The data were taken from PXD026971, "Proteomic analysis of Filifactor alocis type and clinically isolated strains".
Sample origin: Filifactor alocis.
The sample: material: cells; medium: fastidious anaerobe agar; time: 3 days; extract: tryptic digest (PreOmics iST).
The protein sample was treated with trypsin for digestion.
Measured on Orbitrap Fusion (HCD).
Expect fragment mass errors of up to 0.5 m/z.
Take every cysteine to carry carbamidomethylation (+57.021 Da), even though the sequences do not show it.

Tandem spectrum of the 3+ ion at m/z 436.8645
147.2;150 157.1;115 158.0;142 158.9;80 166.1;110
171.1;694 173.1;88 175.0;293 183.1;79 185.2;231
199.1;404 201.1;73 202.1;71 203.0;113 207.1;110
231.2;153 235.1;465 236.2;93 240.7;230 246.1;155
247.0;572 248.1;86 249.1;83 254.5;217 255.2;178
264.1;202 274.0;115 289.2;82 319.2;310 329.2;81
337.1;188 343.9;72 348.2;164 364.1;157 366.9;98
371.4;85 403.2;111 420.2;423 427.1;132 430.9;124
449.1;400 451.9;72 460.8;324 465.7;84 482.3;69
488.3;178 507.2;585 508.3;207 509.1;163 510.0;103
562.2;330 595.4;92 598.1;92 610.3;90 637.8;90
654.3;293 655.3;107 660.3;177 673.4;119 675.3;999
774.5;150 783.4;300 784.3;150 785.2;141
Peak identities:
y1 +R 175.0
y4 +GGM 420.2
y5 +S 507.2
y6 +F 654.3
y7 +E 783.4
y8^2 +H 460.8
y1-18 157.1
y2-17 289.2
y4-17 403.2
y8-18^2 451.9
precursor-18^3 430.9
y5+i 508.3
y7+i 784.3
Proposed peptides:
- QYPHEFSGGMR 0.99
Modified residues: none
Bonds covered: 6 of 10
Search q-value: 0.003
Organism: Filifactor alocis
Neutral mass: 1307.572 Da
Stretches of unproven order: Q1-P3, G8-M10